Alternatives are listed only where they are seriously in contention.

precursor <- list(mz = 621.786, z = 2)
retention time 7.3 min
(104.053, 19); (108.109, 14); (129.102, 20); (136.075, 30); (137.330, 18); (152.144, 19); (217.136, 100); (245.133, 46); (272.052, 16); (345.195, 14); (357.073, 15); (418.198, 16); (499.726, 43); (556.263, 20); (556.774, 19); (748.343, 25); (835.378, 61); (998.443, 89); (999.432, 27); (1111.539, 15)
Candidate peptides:
1) MLYSKDDQDK (confidence 90%)
Mods: none; Bond coverage: 4 of 9; Neutral mass: 1241.557 Da
Assignments: 217.14 = a(2) | 998.44 = y(8) | 835.38 = y(7) | 245.13 = b(2) | 499.73 = y(8)++ | 136.08 = Y immonium | 748.34 = y(6) | 556.26 = y(9)++ | 129.10 = y(1)-H2O | 104.05 = M immonium | 418.20 = y(7)++ | 1111.54 = y(9)

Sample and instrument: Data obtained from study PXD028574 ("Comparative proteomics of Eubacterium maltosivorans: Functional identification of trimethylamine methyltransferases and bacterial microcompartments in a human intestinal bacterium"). The sample derives from Eubacterium maltosivorans. Eubacterium maltosivorans, a human gut bacterium, was grown on different quaternary amines (carnitine, choline, betaine) and a further condition to identify proteins such as trimethylamine methyltransferases and bacterial microcompartment proteins involved in their degradation. Each condition was done in two biological replicates and analysed by shotgun proteomics. Experimental condition: material: cells; medium: basal medium with 2.5 g/L peptone and 2.5 g/L yeast extract; treatment: choline; dose: 20 mM; time: late exponential phase. Cleavage enzyme: trypsin. The peptide ions were fragmented by HCD; the mass spectrometer was Orbitrap Exploris 480.